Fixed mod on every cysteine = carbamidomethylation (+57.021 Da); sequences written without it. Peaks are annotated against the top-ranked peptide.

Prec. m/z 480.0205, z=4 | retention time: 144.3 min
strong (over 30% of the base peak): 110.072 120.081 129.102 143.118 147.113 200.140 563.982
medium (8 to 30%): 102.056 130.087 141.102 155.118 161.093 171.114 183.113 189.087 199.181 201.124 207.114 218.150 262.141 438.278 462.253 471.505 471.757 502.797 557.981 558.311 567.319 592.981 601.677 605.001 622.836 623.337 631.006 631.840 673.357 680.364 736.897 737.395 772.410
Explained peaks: y1 (147.113), y2 (218.150), y7 2+ (438.278), y8 2+ (502.797), y9 2+ (567.319), y10 2+ (631.840), y14 3+ (563.982), y15 3+ (601.677), y1-H2O (129.102), y1-NH3 (130.087), y2-NH3 (201.124), y9-H2O 2+ (558.311), y10-H2O 2+ (622.836), a2 (200.140), int(GL-CO) (143.118), int(GL) (171.114), imm E (102.056), imm F (120.081), y10-H2O 2+ M+1 (623.337)
Assignment: NITRGLEEEFIRIQAK
P(correct): 99%
Runners-up: none found
Chemical formula: C84H141N25O26
Calculated mass: 1916.0480 Da
Precursor error: +2.6 ppm
Cleavages seen: 8 of 15
From protein: Tryptophan 2,3-dioxygenase (TDO2, P48775)
Residues: 229-244
Taxon: Homo sapiens
Measured neutral mass: 1916.053 Da

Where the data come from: The specimen is from Homo sapiens. The sample: method: Q Exactive, LC-MS/MS. The peptides come from proteins digested with trypsin. How were the ions fragmented? By HCD.